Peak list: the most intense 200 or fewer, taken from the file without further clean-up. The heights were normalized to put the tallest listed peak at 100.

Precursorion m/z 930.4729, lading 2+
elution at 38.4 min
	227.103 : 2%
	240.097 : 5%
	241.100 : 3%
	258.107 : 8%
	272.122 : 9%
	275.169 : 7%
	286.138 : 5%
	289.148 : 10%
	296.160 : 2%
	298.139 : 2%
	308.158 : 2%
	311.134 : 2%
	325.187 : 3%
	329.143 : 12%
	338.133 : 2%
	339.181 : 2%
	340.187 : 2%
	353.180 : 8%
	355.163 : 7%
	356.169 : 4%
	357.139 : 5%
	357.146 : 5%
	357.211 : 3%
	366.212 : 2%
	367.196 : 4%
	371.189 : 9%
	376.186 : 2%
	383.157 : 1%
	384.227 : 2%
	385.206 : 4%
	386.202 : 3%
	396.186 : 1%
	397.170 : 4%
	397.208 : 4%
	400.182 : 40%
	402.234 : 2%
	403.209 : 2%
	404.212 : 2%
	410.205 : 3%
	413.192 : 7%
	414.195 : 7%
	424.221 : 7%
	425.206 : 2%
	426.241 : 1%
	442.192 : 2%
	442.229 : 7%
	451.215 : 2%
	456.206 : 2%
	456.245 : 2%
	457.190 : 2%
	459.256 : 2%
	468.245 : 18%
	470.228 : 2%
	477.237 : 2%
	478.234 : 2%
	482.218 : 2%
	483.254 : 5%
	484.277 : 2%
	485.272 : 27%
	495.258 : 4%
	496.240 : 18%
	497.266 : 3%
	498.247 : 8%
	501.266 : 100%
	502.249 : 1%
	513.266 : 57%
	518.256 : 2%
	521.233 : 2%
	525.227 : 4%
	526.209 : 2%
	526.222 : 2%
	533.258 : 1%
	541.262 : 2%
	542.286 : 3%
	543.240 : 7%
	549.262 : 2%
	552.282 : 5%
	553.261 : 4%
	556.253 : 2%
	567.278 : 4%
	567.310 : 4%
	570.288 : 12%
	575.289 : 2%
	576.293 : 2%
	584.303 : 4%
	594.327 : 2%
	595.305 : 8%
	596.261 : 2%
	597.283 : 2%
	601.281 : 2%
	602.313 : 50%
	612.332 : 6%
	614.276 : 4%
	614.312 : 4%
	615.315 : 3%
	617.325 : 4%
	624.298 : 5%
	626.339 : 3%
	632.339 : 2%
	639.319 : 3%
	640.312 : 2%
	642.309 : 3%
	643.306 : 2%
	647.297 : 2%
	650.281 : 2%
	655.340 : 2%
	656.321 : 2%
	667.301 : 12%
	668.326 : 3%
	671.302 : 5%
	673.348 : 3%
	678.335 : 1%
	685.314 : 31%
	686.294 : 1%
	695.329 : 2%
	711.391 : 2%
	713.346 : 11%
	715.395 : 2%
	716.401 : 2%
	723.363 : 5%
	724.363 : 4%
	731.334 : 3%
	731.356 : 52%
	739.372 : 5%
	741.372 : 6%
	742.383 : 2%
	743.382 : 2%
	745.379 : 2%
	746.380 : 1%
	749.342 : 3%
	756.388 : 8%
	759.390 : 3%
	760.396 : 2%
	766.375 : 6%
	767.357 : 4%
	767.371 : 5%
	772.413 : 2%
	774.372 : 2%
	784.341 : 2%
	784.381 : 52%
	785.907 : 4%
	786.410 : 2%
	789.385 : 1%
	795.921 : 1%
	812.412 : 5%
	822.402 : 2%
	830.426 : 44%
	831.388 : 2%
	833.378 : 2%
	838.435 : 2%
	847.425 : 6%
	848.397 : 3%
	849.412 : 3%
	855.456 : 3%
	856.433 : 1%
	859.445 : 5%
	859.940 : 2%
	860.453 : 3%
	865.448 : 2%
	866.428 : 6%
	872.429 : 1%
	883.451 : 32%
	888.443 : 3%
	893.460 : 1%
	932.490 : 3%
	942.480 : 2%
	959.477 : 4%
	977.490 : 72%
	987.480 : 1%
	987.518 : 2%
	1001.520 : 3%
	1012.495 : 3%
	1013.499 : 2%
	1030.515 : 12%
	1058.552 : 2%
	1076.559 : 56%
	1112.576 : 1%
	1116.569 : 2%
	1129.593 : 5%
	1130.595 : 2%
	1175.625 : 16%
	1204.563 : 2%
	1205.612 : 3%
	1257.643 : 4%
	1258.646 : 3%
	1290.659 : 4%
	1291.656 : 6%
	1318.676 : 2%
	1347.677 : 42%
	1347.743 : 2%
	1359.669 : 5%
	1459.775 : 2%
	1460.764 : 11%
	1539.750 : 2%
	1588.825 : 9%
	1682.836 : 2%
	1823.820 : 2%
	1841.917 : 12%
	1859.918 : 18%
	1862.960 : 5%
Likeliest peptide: AAEQLGDVVFVETPEAGK
Probability: 99%
Cleavages seen: 13 of 17
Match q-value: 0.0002
Species: Caulobacter vibrioides
Measured neutral mass: 1858.931 Da
Termini: one end was not made by the enzyme
Annotated peaks: 227.103 (internal-PE), 240.097 (internal-EQ-H2O), 258.107 (internal-EQ), 272.122 (b3), 275.169 (y3), 286.138 (internal-LGD), 298.139 (internal-PEA), 311.134 (internal-AEQ-H2O), 329.143 (internal-AEQ), 353.180 (internal-EQL-H2O), 355.163 (internal-PEAG), 371.189 (internal-EQL), 376.186 (internal-FVE), 383.157 (b4-NH3), 385.206 (internal-LGDV), 386.202 (y4-H2O), 400.182 (b4), 414.195 (internal-QLGD), 442.229 (internal-AEQL), 457.190 (internal-ETPE), 477.237 (internal-FVET), 483.254 (y5-H2O), 485.272 (a5), 495.258 (b5-H2O), 496.240 (b5-NH3), 501.266 (y5), 513.266 (b5), 552.282 (b6-H2O), 553.261 (b6-NH3), 570.288 (b6), 584.303 (y6-H2O), 602.313 (y6), 667.301 (b7-H2O), 685.314 (b7), 713.346 (y7-H2O), 731.356 (y7), 756.388 (a8), 766.375 (b8-H2O), 767.357 (b8-NH3), 784.381 (b8), 785.907 (y15-H2O++), 786.410 (y15-H2O++ 13C), 812.412 (y8-H2O), 830.426 (y8), 855.456 (a9), 859.445 (y16++), 859.940 (y16++ 13C), 865.448 (b9-H2O), 866.428 (b9-NH3), 883.451 (b9), 959.477 (y9-H2O), 977.490 (y9), 1030.515 (b10), 1058.552 (y10-H2O), 1076.559 (y10), 1129.593 (b11), 1130.595 (b11 13C), 1175.625 (y11), 1290.659 (y12), 1347.677 (y13), 1359.669 (b13), 1460.764 (y14), 1588.825 (y15)

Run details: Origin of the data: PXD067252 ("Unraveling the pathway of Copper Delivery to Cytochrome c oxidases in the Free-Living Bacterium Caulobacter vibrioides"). The origin of the sample is Caulobacter vibrioides NA1000. The study examines how Caulobacter vibrioides delivers copper to its aa3-type and cbb3-type cytochrome c oxidases, including the roles of the FixI ATPase, the PccA chaperone, CtaG and the outer membrane receptor TccA. Label-free proteomics compared whole-cell proteomes of wild type and Cu-trafficking or oxidase mutants, and of cells grown aerobically or microaerobically in PYE medium. The sample: strain: NA1000; material: whole cells. Proteins were subjected to digestion with trypsin. The mass spectrometer was timsTOF Pro.